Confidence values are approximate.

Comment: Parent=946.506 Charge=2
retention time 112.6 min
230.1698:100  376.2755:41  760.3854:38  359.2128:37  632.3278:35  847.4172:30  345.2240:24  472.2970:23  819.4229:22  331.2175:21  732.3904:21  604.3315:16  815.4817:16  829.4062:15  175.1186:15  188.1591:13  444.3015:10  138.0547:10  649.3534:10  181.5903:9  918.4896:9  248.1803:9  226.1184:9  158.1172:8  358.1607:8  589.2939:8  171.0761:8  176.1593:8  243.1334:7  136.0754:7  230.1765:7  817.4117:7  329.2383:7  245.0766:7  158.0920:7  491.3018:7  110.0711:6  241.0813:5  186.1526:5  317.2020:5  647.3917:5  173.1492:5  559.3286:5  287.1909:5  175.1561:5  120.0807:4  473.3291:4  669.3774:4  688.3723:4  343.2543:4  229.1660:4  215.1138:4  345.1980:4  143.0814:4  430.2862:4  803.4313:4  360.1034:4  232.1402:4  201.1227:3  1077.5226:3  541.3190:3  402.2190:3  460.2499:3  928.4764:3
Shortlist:
- [+229.1629]-ELC[+57.0215]QSVMPAGVDK[+229.1629] - near certain
Molecular formula: C75[13C]8H140N18[15N]2O25S2
Protein: Nuclear pore complex protein Nup205 (NUP205, A0A0B8RZB4)
Neutral mass: 1890.997 Da
Ion assignments:
| m/z | ion |
|---|---|
| 376.28 | y1 |
| 491.30 | y2 |
| 647.39 | y4 |
| 815.48 | y6 |
| 359.21 | b1 |
| 472.30 | b2 |
| 632.33 | b3 |
| 760.39 | b4 |
| 847.42 | b5 |
| 1077.52 | b7 |
| 829.41 | b5-H2O |
| 928.48 | b6-H2O |
| 331.22 | a1 |
| 444.30 | a2 |
| 604.33 | a3 |
| 732.39 | a4 |
| 819.42 | a5 |
| 226.12 | int. PAG |
| 230.17 | tag ion |

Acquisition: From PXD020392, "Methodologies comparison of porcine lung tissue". The sample comes from Sus scrofa domesticus. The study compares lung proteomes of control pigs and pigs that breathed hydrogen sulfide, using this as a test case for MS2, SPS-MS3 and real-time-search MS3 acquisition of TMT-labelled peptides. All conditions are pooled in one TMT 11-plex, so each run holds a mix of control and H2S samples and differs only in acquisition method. Experimental condition: material: lung tissue; tmt mix: control and hydrogen sulfide inhalation lung samples; fraction: fraction 4. Protein cleavage by trypsin. Instrument: Orbitrap Fusion Lumos, HCD.